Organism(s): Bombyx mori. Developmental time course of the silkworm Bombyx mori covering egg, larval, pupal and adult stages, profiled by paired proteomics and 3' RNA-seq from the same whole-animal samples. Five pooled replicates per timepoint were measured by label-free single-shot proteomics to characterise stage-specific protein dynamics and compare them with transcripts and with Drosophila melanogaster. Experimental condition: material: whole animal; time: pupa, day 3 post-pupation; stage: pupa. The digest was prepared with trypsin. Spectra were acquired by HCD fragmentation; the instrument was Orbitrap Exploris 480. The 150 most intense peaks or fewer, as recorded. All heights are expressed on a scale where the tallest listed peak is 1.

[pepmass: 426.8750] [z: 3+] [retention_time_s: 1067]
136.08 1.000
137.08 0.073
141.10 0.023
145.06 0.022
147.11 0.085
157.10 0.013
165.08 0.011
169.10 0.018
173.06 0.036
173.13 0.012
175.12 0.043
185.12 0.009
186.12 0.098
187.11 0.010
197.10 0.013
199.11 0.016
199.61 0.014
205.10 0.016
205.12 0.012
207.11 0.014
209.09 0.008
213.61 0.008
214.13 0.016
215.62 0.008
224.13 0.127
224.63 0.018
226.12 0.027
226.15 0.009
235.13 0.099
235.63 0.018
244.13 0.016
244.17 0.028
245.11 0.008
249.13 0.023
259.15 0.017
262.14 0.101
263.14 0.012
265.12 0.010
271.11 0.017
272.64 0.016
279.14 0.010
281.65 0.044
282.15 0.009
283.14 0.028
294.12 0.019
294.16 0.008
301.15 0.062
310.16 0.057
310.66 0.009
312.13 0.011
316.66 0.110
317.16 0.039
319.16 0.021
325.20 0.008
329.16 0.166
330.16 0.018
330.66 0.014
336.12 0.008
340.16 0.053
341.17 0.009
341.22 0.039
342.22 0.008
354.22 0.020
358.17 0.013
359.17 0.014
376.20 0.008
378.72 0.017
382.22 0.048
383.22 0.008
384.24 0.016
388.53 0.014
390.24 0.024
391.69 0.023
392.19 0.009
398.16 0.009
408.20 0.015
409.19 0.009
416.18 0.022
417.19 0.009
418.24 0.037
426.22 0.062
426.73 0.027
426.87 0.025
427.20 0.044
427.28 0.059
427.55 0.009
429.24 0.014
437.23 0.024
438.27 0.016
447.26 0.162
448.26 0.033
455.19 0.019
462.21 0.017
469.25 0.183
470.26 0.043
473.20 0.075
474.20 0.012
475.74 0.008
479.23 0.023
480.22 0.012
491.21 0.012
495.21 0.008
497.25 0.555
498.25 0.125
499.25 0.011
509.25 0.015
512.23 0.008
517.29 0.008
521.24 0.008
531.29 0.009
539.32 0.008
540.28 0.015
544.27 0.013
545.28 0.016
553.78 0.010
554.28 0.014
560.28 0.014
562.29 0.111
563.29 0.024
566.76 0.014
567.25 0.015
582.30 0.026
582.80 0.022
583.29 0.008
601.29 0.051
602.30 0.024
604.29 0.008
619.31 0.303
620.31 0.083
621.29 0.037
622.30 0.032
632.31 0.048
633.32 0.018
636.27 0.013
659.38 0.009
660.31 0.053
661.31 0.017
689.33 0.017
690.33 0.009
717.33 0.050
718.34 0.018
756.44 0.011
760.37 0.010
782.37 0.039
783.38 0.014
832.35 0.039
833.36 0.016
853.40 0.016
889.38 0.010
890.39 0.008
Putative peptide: DGRPAYGDGKDK - 0.99
Formula: C53H83N17O20
Calculated mass: 1277.6000 Da
Bond coverage: 11 of 11
Neutral mass: 1277.603 Da
Cleavage: one end was not made by the enzyme
Order not fixed by the main ion series: none
Assignments: 147.11 y1; 262.14 y2; 390.24 y3; 447.26 y4; 224.13 y4++; 562.29 y5; 281.65 y5++; 619.31 y6; 310.16 y6++; 782.37 y7; 391.69 y7++; 853.40 y8; 475.74 y9++; 553.78 y10++; 582.30 y11++; 388.53 y11+++; 173.06 b2; 329.16 b3; 165.08 b3++; 213.61 b4++; 497.25 b5; 249.13 b5++; 660.31 b6; 717.33 b7; 359.17 b7++; 832.35 b8; 889.38 b9; 566.76 b11++; 244.13 y2-H2O; 245.11 y2-NH3; 187.11 y3-NH3++; 429.24 y4-H2O; 215.62 y4-NH3++; 544.27 y5-H2O; 272.64 y5-H2O++; 601.29 y6-H2O; 301.15 y6-H2O++; 545.28 y10-NH3++; 312.13 b3-NH3; 408.20 b4-H2O; 409.19 b4-NH3; 479.23 b5-H2O; 480.22 b5-NH3; 145.06 a2; 469.25 a5; 632.31 a6; 689.33 a7; 141.10 internal PA-CO; 169.10 internal PA; 186.12 internal GK; 214.13 internal GR; 325.20 internal RPA; 336.12 internal YGD; 358.17 internal GDGK; 382.22 internal GRPA; 416.18 internal DGKD; 136.08 imm. Y; 137.08 imm. Y isotope; 224.63 y4++ isotope; 263.14 y2 isotope; 282.15 y5++ isotope; 310.66 y6++ isotope; 330.16 b3 isotope; 383.22 internal GRPA isotope; 417.19 internal DGKD isotope; 448.26 y4 isotope; 470.26 a5 isotope; 498.25 b5 isotope; 499.25 b5 2nd isotope; 563.29 y5 isotope; 582.80 y11++ isotope; 583.29 y11++ 2nd isotope; 602.30 y6-H2O isotope; 620.31 y6 isotope; 633.32 a6 isotope; 661.31 b6 isotope; 690.33 a7 isotope; 718.34 b7 isotope; 783.38 y7 isotope; 833.36 b8 isotope; 890.39 b9 isotope